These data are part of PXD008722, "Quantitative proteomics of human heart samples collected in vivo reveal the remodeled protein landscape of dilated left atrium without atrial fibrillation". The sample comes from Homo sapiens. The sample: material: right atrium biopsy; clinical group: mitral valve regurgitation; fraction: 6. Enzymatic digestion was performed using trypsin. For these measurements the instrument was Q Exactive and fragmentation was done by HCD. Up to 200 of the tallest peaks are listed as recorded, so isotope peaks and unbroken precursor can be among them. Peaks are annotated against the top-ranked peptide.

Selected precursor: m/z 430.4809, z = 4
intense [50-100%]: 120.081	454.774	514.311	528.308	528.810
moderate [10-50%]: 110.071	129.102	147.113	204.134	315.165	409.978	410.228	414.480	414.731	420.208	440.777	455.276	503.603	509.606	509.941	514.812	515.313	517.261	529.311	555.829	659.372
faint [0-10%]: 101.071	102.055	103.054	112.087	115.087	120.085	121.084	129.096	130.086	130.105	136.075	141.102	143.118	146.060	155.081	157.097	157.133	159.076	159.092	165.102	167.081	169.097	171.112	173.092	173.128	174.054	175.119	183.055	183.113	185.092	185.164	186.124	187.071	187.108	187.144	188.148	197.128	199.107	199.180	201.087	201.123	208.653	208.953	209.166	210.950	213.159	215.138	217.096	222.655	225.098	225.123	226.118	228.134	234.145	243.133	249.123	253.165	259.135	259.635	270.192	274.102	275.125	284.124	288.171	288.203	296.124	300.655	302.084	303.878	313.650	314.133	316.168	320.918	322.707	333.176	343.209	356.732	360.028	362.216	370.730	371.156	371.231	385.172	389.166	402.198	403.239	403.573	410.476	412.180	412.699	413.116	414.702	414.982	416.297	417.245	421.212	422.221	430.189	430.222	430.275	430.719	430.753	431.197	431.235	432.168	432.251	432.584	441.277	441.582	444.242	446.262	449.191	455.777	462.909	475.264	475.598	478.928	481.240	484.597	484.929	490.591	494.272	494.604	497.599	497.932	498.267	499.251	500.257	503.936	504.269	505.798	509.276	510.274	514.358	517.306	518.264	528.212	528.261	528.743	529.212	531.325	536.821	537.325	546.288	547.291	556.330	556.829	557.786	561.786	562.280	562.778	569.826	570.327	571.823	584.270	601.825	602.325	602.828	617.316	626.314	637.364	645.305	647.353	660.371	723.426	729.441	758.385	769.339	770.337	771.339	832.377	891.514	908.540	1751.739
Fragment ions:
147.113  y1
204.134  y2
333.176  y3
420.208  y4
517.261  y5
259.135  y5^2
270.192  b2
370.730  b6^2
908.540  b8
454.774  b8^2
528.308  b9^2
601.825  b10^2
462.909  b12^3
758.385  b13^2
129.102  y1-18
130.086  y1-17
186.124  y2-18
187.108  y2-17
315.165  y3-18
402.198  y4-18
499.251  y5-18
253.165  b2-17
723.426  b6-17
362.216  b6-17^2
891.514  b8-17
446.262  b8-17^2
414.480  prec-64^4
141.102  internal PA-28
157.097  internal PS-28
159.076  internal EG-28
167.081  internal PS-18
169.097  internal PA
173.128  internal IS-28
183.113  internal IS-18
185.092  internal PS
187.071  internal EG
201.123  internal IS
274.102  internal SEG
296.124  internal PSE-18
314.133  internal PSE
371.156  internal PSEG
102.055  E immonium
112.087  R-17 immonium
120.081  F immonium
121.084  F immonium 13C
130.105  y1-18 13C
259.635  y5^2 13C
316.168  y3-18 13C
371.231  b6^2 13C
414.731  prec-64^4 13C
414.982  prec-64^4 13C2
421.212  y4 13C
455.276  b8^2 13C
455.777  b8^2 13C2
500.257  y5-18 13C
518.264  y5 13C
528.810  b9^2 13C
529.311  b9^2 13C2
602.325  b10^2 13C
602.828  b10^2 13C2
Sequence: LRISNRPAFM[+15.9949]PSEGK
Assignment confidence: toss-up
Alternatives: LRLSNRPAFM[+15.9949]PSEGK (toss-up)
The I/L forms fit the peaks equally well.
Neutral mass: 1717.894 Da